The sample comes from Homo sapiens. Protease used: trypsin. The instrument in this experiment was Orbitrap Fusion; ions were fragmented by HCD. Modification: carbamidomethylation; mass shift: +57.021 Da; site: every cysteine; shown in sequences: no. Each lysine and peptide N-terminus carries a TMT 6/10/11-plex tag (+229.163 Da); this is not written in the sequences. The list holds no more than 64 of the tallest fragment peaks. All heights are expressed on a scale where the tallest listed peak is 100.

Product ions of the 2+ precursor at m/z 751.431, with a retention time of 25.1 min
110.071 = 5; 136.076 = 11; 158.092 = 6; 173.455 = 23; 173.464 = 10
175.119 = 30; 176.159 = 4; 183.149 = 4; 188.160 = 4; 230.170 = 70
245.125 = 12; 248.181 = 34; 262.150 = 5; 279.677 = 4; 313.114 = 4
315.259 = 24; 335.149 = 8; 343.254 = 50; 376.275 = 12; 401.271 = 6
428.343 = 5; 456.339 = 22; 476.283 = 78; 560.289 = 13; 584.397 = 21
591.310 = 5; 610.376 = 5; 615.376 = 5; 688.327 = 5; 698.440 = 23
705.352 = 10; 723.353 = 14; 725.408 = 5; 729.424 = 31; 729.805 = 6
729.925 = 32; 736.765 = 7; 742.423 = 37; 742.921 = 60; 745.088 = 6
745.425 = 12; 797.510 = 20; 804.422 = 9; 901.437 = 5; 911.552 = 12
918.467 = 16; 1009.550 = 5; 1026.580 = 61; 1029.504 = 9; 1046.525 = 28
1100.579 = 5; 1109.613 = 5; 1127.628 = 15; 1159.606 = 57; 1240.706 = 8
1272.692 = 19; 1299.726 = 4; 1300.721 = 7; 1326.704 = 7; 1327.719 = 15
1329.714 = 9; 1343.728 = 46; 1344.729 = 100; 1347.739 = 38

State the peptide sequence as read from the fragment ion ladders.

Precursor record: m/z 751.431 | charge 2+ | neutral mass 1500.847 Da.

Beginning at water plus a proton (19.018), read the y ions from the C-terminus:
y1 175.119: +156.101 = R
y2 262.150: +87.031 = S
y4 476.283: +214.133 = a gap that fits L/I + T (order open)
y5 591.310: +115.027 = D
y6 705.352: +114.042 = N
y7 804.422: +99.070 = V
y8 918.467: +114.045 = N
y9 1046.525: +128.058 = Q
y10 1159.606: +113.081 = L/I
Last y ion to MH+: 342.25 = L/I with the terminal +229.16

b ions: N-terminus first, starting mass one proton (1.007):
b1 343.254: +342.247 = L/I with the terminal +229.16
b2 456.339: +113.085 = L/I
b3 584.397: +128.058 = Q
b4 698.440: +114.043 = N
b5 797.510: +99.070 = V
b6 911.552: +114.042 = N
b7 1026.580: +115.028 = D
b8 1127.628: +101.048 = T
b9 1240.706: +113.078 = L/I
Subtracting water and the last b ion from MH+: 243.14 = a gap that fits R + S (order open)

The match is the peptide LLQNVNDTLSR. Its calculated mass is 1500.846 Da. Note that the steps do not separate L from I.

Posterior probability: 99%
Peak annotations: 175.119 = y1, 262.150 = y2, 476.283 = y4, 591.310 = y5, 705.352 = y6, 804.422 = y7, 918.467 = y8, 1046.525 = y9, 1159.606 = y10, 343.254 = b1, 456.339 = b2, 584.397 = b3, 698.440 = b4, 797.510 = b5, 911.552 = b6, 1026.580 = b7, 1127.628 = b8, 1240.706 = b9, 158.092 = y1-NH3, 245.125 = y2-NH3, 688.327 = y6-NH3, 901.437 = y8-NH3, 1029.504 = y9-NH3, 1009.550 = b7-NH3, 1109.613 = b8-H2O, 315.259 = a1, 428.343 = a2, 742.423 = p-H2O++, 742.921 = p-NH3++, 230.170 = intact tag